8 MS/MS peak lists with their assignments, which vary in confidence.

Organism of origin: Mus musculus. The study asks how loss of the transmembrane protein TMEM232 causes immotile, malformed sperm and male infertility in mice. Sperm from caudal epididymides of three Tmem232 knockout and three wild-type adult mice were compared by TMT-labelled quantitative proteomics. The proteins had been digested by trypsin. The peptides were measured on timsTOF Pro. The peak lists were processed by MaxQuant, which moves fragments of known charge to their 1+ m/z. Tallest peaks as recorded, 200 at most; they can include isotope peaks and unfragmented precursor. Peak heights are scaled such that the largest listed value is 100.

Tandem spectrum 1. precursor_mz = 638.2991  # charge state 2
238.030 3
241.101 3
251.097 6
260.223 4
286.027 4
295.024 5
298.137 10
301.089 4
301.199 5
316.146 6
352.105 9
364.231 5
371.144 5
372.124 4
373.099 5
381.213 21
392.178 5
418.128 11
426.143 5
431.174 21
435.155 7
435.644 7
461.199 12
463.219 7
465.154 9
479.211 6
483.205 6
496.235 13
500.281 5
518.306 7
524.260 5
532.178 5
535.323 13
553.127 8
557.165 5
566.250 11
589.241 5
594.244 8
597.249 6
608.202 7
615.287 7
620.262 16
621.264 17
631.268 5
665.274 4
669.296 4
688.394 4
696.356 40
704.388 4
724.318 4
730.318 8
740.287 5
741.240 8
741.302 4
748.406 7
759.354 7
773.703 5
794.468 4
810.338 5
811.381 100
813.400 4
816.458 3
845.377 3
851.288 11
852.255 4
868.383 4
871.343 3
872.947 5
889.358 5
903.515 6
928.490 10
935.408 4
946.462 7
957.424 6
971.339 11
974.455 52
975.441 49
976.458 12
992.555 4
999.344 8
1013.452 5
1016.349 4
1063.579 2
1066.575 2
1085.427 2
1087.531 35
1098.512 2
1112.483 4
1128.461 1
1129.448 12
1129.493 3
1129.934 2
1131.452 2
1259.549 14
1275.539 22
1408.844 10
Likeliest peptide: no confident match

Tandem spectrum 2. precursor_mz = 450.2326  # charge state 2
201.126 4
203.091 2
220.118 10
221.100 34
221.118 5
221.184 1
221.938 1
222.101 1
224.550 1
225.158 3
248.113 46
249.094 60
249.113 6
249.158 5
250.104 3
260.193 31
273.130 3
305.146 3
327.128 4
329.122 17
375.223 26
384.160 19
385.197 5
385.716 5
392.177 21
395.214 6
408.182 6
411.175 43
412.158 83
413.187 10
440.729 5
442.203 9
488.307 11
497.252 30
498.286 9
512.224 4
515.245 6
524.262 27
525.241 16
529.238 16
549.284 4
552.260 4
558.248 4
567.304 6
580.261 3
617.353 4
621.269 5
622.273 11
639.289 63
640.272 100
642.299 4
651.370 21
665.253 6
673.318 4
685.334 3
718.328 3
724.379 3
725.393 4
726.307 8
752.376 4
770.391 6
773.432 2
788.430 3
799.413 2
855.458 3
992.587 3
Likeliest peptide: [Gln->pyro-Glu]-QHYIDLK [low, 55%]
Annotation: 221.100 [a(2)]; 249.094 [b(2)]; 260.193 [y(2)]; 375.223 [y(3)]; 384.160 [a(3)]; 385.716 [y(6)-H2O(2+)]; 412.158 [b(3)]; 488.307 [y(4)]; 497.252 [a(4)]; 525.241 [b(4)]; 529.238 [internal-HYID]; 622.273 [b(5)-H2O]; 640.272 [b(5)]; 651.370 [y(5)]; 788.430 [y(6)]

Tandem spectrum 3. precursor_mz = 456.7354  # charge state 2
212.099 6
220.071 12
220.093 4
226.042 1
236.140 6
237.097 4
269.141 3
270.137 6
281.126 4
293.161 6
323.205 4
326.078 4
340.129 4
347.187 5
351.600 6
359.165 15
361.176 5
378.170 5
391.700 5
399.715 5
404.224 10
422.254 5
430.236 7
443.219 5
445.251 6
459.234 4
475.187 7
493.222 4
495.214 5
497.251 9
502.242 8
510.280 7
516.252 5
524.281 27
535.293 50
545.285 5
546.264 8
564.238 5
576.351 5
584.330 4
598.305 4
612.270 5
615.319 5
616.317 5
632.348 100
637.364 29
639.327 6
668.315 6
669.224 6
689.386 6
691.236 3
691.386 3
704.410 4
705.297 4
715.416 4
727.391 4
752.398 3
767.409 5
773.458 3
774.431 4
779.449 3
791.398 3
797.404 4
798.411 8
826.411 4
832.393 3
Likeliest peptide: unidentified

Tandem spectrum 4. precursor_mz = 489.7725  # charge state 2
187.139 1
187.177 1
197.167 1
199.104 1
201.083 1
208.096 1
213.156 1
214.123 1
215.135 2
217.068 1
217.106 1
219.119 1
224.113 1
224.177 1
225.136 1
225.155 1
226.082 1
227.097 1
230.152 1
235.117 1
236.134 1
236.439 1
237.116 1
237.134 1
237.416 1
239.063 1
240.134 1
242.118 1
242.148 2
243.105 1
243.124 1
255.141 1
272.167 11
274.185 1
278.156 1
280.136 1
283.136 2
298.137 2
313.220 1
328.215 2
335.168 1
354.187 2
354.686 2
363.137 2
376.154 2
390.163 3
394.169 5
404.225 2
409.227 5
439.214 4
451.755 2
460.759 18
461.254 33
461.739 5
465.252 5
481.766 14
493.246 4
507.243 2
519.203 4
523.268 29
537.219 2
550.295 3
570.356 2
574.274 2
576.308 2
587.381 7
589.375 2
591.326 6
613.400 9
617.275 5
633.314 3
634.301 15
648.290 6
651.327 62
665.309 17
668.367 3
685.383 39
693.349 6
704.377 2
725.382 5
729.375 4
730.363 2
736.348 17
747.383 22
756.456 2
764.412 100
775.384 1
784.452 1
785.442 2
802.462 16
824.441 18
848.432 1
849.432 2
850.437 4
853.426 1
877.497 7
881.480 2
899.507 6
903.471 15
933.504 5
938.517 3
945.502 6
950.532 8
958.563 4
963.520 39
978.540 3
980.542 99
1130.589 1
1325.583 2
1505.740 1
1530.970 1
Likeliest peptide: TLLQNHPR [high, 98%]
Modifications: none
Monoisotopic mass: 977.5407 Da
Precursor mass error: -10.4 ppm
Bond coverage: 6 of 7
Protein's organism: Mus musculus
Stretches of unproven order: P7-R8
Annotation: 187.139 [a(2)]; 215.135 [b(2)]; 255.141 [y(2)-NH3]; 272.167 [y(2)]; 328.215 [b(3)]; 354.187 [b(6)(2+)]; 409.227 [y(3)]; 493.246 [internal-LQNH]; 523.268 [y(4)]; 634.301 [y(5)-NH3]; 651.327 [y(5)]; 747.383 [y(6)-NH3]; 764.412 [y(6)]; 877.497 [y(7)]; 978.540 [prec]

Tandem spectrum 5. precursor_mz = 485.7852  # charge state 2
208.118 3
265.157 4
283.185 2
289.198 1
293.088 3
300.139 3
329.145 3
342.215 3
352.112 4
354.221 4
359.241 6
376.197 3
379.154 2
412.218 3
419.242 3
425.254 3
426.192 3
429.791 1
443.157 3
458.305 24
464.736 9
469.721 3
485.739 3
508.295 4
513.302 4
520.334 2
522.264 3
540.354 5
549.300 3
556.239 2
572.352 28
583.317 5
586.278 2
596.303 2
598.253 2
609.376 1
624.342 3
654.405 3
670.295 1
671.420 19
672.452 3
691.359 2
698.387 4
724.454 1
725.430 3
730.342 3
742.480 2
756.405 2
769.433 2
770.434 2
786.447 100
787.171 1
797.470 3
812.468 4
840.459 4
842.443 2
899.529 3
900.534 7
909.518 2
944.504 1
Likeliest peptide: ALDVNVALR [high, 98%]
Modifications: none
Monoisotopic mass: 969.5607 Da
Precursor mass error: -5.0 ppm
Bond coverage: 6 of 8
Protein's organism: Mus musculus
Stretches of unproven order: A7-R9
Annotation: 329.145 [internal-DVN]; 342.215 [y(3)-NH3]; 359.241 [y(3)]; 458.305 [y(4)]; 572.352 [y(5)]; 671.420 [y(6)]; 786.447 [y(7)]; 899.529 [y(8)]

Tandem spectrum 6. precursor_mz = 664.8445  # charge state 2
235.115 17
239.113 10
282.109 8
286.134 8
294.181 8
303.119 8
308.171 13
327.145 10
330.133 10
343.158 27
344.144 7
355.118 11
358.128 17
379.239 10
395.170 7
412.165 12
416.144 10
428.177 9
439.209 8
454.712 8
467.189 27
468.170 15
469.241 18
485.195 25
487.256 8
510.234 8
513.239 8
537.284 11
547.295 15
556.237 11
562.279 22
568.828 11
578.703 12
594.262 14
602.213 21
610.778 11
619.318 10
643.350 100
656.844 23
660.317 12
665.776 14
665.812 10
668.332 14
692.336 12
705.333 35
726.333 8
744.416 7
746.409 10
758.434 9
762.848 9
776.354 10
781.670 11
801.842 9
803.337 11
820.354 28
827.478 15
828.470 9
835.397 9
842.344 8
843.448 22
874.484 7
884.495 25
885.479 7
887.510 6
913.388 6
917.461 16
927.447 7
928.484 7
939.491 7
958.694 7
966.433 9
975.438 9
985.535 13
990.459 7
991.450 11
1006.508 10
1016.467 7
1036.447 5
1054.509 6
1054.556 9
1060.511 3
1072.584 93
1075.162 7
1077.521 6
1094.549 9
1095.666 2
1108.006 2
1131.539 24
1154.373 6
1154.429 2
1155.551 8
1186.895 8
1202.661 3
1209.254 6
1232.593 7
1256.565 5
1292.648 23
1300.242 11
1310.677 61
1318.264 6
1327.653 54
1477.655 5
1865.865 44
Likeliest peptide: QQSTGAIPATQAR [fairly high, 90%]
Modifications: none
Monoisotopic mass: 1327.6844 Da
Precursor mass error: -7.5 ppm
Bond coverage: 5 of 12
Protein's organism: Mus musculus
Stretches of unproven order: A6-I7, P8-R13
Annotation: 239.113 [b(2)-H2O]; 428.177 [b(4)-NH3]; 469.241 [internal-PATQA]; 485.195 [b(5)-NH3]; 556.237 [b(6)-NH3]; 643.350 [y(6)]; 668.332 [b(7)-H2O]; 827.478 [y(8)]; 884.495 [y(9)]; 985.535 [y(10)]; 1054.556 [y(11)-H2O]; 1072.584 [y(11)]

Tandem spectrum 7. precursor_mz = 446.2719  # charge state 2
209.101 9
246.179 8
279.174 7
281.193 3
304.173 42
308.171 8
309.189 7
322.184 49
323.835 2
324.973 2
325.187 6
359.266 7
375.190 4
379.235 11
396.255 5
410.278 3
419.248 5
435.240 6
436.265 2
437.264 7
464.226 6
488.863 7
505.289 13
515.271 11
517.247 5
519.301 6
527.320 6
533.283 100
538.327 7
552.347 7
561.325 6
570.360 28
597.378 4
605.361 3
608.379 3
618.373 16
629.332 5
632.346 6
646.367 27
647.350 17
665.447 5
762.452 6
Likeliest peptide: HAIPNLVK [low, 45%]
Annotation: 209.101 [b(2)]; 246.179 [y(2)]; 304.173 [b(3)-H2O]; 322.184 [b(3)]; 325.187 [internal-IPN]; 359.266 [y(3)]; 419.248 [b(4)]; 437.264 [prec-H2O(2+)]; 505.289 [a(5)]; 515.271 [b(5)-H2O]; 533.283 [b(5)]; 570.360 [y(5)]; 618.373 [a(6)]; 629.332 [b(6)-NH3]; 646.367 [b(6)]

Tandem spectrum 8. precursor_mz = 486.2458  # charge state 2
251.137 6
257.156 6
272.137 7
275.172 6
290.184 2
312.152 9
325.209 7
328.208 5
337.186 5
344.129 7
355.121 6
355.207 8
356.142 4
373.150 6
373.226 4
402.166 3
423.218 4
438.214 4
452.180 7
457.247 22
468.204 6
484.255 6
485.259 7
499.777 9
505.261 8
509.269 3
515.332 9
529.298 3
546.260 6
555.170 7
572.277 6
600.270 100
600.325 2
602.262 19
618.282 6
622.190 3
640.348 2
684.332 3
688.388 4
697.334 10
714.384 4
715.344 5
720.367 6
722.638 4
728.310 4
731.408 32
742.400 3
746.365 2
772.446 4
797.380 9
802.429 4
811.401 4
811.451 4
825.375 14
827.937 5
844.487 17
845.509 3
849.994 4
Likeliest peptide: unassigned